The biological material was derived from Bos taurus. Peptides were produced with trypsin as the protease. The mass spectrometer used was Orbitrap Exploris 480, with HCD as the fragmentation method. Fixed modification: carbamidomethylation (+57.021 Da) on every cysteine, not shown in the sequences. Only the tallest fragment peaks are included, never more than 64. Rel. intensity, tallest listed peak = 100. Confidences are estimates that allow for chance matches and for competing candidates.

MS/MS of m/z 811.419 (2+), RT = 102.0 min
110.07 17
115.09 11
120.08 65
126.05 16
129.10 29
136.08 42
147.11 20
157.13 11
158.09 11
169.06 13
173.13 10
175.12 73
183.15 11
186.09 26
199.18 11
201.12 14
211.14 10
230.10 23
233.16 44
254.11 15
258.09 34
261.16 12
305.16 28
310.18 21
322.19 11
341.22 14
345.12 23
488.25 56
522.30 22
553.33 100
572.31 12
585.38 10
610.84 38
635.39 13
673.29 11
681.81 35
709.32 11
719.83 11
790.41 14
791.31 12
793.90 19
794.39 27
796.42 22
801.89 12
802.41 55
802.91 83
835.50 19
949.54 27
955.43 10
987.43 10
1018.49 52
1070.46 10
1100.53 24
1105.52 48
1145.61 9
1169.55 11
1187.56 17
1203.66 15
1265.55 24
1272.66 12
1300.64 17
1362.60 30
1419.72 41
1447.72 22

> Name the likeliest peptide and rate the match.
GQSEDRNSLLSLFR, 0.99

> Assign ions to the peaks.
y1 175.12
y2 322.19
y4 522.30
y5 635.39
y7 835.50
y8 949.54
y9^2 553.33
y10^2 610.84
b2 186.09
b6 673.29
b10 1100.53
b11 1187.56
b12 1300.64
b13 1447.72
y2-NH3 305.16
y10-NH3 1203.66
y12-NH3 1419.72
b2-NH3 169.06
b11-H2O 1169.55
a2 158.09
parent-H2O^2 802.41
parent-NH3^2 802.91
SL-CO internal 173.13
SL internal 201.12
imm(F) 120.08
Looks chimeric with: FIPCSPFSDYVYK [z=2] - y1 147.11, b2 261.16, y2 310.18, y4 572.31, y8 1018.49, y9 1105.52, y10 1265.55, y11 1362.60